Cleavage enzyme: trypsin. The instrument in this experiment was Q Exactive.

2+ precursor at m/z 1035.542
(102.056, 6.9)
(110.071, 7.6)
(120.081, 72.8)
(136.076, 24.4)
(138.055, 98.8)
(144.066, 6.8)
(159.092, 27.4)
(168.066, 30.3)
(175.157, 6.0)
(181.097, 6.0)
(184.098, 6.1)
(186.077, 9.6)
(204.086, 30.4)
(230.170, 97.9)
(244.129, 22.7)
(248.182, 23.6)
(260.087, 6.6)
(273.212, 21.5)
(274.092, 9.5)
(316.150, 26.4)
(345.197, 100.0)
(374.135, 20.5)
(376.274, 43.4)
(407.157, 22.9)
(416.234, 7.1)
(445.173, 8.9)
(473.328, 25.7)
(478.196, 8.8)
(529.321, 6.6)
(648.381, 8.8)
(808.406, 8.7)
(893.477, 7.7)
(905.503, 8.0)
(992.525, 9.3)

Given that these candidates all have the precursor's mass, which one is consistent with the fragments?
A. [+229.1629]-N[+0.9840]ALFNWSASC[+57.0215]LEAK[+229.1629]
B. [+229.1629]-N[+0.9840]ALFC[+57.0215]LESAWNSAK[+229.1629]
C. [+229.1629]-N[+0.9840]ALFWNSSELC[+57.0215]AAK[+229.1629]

Candidate B. Series b and y, matched ions: 4 for A, 7 for B and 4 for C.

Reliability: 99%
What each peak is:
  345.197 b1
  230.170 cleaved tag
  120.081 Imm-F
  376.274 y1
  159.092 Imm-W
  992.525 y7
  648.381 y4
  905.503 y6
  416.234 b2
  102.056 Imm-E
  529.321 b3